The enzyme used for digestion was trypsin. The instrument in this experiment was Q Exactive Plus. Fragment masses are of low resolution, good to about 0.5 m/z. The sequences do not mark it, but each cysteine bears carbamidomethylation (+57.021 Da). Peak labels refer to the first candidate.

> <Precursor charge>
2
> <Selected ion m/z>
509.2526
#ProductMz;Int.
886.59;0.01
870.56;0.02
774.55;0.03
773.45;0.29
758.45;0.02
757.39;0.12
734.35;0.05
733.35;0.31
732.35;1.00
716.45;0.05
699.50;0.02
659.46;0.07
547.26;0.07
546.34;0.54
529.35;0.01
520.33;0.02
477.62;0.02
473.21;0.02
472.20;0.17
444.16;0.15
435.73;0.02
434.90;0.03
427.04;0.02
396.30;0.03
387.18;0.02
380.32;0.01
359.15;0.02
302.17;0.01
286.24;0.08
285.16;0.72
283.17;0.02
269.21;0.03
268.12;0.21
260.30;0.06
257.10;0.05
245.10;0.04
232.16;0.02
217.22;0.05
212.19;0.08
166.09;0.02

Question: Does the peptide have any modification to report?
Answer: No, nothing to report.

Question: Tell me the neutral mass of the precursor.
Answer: Using (m/z − 1.00728) × 2, the mass is 1016.491 Da.

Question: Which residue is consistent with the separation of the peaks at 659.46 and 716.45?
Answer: Gap 56.99: glycine (G), residue mass 57.02.

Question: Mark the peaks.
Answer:
232.16 y2 +GR
546.34 y5 +GPC
659.46 y6 +I
716.45 y7 +G
773.45 y8 +G
387.18 y8^2
444.16 y9^2 +L
245.10 b2 +ML
359.15 b4 +GG
699.50 y7-NH3
217.22 a2
472.20 b5 or y4-NH3
547.26 y5 isotope
774.55 y8 isotope

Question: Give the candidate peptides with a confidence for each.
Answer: MLGGIGPCGR, very strong

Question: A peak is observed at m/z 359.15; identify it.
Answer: Ion: b4. m/z: 359.15. Corresponds to the first 4 residues (MLGG), charge 1+.

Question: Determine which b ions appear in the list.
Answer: b2 and b4.

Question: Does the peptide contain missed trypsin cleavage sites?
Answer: None were missed.